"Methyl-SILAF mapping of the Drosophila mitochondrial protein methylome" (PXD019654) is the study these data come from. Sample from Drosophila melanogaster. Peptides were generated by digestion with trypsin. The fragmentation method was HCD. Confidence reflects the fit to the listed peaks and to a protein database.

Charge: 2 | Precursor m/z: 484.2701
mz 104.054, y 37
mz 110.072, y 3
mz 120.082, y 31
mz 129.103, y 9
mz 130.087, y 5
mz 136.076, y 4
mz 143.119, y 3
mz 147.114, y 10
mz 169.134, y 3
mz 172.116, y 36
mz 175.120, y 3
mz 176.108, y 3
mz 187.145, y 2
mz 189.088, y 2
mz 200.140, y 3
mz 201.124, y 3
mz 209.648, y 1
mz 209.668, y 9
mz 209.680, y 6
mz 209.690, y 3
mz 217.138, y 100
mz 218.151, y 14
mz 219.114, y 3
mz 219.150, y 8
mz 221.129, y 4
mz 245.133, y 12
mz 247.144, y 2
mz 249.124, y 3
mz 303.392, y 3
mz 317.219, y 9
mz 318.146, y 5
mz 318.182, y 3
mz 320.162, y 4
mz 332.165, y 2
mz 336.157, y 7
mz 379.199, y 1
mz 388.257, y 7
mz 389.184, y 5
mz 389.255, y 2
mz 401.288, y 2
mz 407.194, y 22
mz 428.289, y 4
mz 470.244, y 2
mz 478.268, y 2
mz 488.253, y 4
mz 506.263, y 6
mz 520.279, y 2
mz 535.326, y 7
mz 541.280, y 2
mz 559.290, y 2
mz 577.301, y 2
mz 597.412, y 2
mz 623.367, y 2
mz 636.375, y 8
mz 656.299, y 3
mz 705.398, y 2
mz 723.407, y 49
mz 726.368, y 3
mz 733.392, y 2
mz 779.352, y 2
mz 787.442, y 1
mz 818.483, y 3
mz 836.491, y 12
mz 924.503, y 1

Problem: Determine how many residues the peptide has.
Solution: Residues: 9.

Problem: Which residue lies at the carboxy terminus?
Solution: That is lysine (K).

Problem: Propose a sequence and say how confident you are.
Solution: MLSTFAVAK
Estimated probability: 0.99

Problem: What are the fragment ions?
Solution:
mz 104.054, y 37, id imm M
mz 110.072, y 3, id unassigned
mz 120.082, y 31, id imm F
mz 129.103, y 9, id y1-H2O
mz 130.087, y 5, id y1-NH3
mz 136.076, y 4, id unassigned
mz 143.119, y 3, id unassigned
mz 147.114, y 10, id y1
mz 169.134, y 3, id unassigned
mz 172.116, y 36, id unassigned
mz 175.120, y 3, id unassigned
mz 176.108, y 3, id unassigned
mz 187.145, y 2, id unassigned
mz 189.088, y 2, id int(ST)
mz 200.140, y 3, id y2-H2O
mz 201.124, y 3, id y2-NH3
mz 209.648, y 1, id unassigned
mz 209.668, y 9, id unassigned
mz 209.680, y 6, id unassigned
mz 209.690, y 3, id unassigned
mz 217.138, y 100, id a2
mz 218.151, y 14, id y2
mz 219.114, y 3, id int(FA)
mz 219.150, y 8, id unassigned
mz 221.129, y 4, id int(TF-CO)
mz 245.133, y 12, id b2
mz 247.144, y 2, id unassigned
mz 249.124, y 3, id int(TF)
mz 303.392, y 3, id unassigned
mz 317.219, y 9, id y3
mz 318.146, y 5, id int(STF-H2O)
mz 318.182, y 3, id unassigned
mz 320.162, y 4, id int(TFA)
mz 332.165, y 2, id b3
mz 336.157, y 7, id int(STF)
mz 379.199, y 1, id unassigned
mz 388.257, y 7, id y4
mz 389.184, y 5, id unassigned
mz 389.255, y 2, id unassigned
mz 401.288, y 2, id unassigned
mz 407.194, y 22, id int(STFA)
mz 428.289, y 4, id unassigned
mz 470.244, y 2, id unassigned
mz 478.268, y 2, id unassigned
mz 488.253, y 4, id unassigned
mz 506.263, y 6, id unassigned
mz 520.279, y 2, id unassigned
mz 535.326, y 7, id y5
mz 541.280, y 2, id unassigned
mz 559.290, y 2, id unassigned
mz 577.301, y 2, id unassigned
mz 597.412, y 2, id unassigned
mz 623.367, y 2, id unassigned
mz 636.375, y 8, id y6
mz 656.299, y 3, id unassigned
mz 705.398, y 2, id y7-H2O
mz 723.407, y 49, id y7
mz 726.368, y 3, id unassigned
mz 733.392, y 2, id unassigned
mz 779.352, y 2, id unassigned
mz 787.442, y 1, id unassigned
mz 818.483, y 3, id y8-H2O
mz 836.491, y 12, id y8
mz 924.503, y 1, id unassigned
Likely also present: FVAPNHEMVPLAK, 3+, precursor 484.93. Ions: b2 = 247.14; b3 = 318.18; y4 = 428.29; y7 = 787.44; y8 = 924.50